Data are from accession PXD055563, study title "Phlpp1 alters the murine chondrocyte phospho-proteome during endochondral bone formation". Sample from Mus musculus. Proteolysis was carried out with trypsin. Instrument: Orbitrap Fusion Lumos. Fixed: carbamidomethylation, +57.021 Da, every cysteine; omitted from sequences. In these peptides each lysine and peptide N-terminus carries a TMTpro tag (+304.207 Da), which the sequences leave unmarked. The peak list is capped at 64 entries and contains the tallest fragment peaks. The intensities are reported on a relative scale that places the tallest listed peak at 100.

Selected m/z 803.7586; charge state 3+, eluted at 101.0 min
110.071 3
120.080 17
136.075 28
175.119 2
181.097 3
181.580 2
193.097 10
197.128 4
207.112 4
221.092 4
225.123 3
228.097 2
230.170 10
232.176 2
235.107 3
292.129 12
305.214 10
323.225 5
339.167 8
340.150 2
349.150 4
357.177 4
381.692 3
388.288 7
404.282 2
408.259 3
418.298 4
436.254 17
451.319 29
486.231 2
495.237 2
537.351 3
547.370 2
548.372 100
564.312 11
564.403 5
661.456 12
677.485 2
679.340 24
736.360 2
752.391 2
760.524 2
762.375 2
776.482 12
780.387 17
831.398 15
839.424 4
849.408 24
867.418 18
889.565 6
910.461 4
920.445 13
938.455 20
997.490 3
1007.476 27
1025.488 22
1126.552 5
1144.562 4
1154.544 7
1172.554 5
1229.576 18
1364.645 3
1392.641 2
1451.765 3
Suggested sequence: MQDTSASFGYQLDLPK
Probability: 99%
Modified residues: only the fixed ones; Elemental formula: C95[13C]14H171N21[15N]4O33S; Theoretical neutral mass: 2408.2543 Da; Precursor mass error: -0.1 ppm; Share of listed intensity explained: 83%; Bonds covered: 15 of 15; From protein: Mitochondrial import receptor subunit TOM40 homolog (Tomm40, Q9QYA2)
What each peak is: 451.319 y1 +K | 548.372 y2 +P | 661.456 y3 +L | 776.482 y4 +D | 889.565 y5 +L | 436.254 b1 +M | 564.312 b2 +Q | 679.340 b3 +D | 780.387 b4 +T | 867.418 b5 +S | 938.455 b6 +A | 1025.488 b7 +S | 1172.554 b8 +F | 1229.576 b9 +G | 1392.641 b10 +Y | 762.375 b4-H2O | 849.408 b5-H2O | 920.445 b6-H2O | 1007.476 b7-H2O | 1154.544 b8-H2O | 408.259 a1 | 752.391 a4 | 839.424 a5 | 910.461 a6 | 997.490 a7 | 1144.562 a8 | 1364.645 a10 | 193.097 internal GY-CO | 207.112 internal SF-CO | 221.092 internal GY | 235.107 internal SF | 292.129 internal YQ | 349.150 internal GYQ | 357.177 internal QLD | 120.080 imm F | 136.075 imm Y | 305.214 whole tag